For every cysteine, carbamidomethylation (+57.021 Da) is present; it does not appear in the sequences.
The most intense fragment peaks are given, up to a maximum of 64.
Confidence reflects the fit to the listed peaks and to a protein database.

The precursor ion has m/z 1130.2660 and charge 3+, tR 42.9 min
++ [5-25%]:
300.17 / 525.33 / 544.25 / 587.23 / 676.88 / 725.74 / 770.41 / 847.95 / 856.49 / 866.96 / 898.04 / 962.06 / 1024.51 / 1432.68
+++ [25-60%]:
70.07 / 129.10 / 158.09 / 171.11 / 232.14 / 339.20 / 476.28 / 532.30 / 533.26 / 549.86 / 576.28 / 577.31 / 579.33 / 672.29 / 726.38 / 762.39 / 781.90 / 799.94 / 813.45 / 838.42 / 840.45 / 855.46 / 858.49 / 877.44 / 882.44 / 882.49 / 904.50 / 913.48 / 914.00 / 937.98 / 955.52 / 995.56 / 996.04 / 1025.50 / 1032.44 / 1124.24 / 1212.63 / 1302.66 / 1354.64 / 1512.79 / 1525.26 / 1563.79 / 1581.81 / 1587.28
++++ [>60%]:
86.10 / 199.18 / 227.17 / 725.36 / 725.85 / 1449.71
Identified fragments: 86.10: Imm-L/I | 158.09: y1-17 | 199.18: a2 | 227.17: b2 | 232.14: y2 | 525.33: b5 | 725.36: y13^2 | 762.39: y7 | 781.90: y14^2 | 813.45: b14^2 | 882.49: b8 | 904.50: b16-18^2 | 913.48: b16^2 | 995.56: y18^2 | 1124.24: parent-17^3 | 1212.63: b11 | 1432.68: y13-17 | 1449.71: y13
Interpretation: LIINADELAQMWKVLSLPTDLFNSVMNVGR isolated at M+1
Confidence in the match: highly likely
Molecular formula: C152H247N39O44S2
Share of listed intensity explained: 34%
Backbone bonds with an ion: 10 of 29
Protein's organism: Equus caballus
Stretches of unproven order: I3-A5, D6-L8, A9-M11, K13-V14, L15-S16, P18-N23, S24-V28, G29-R30

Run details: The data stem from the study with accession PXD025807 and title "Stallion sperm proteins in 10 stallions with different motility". Sample: Equus caballus. Recorded for this sample: material: spermatozoa; method: reversed-phase UHPLC, positive ESI, Q-TOF, auto MS/MS, label-free. For digestion, trypsin was used. Ion dissociation was performed by CID.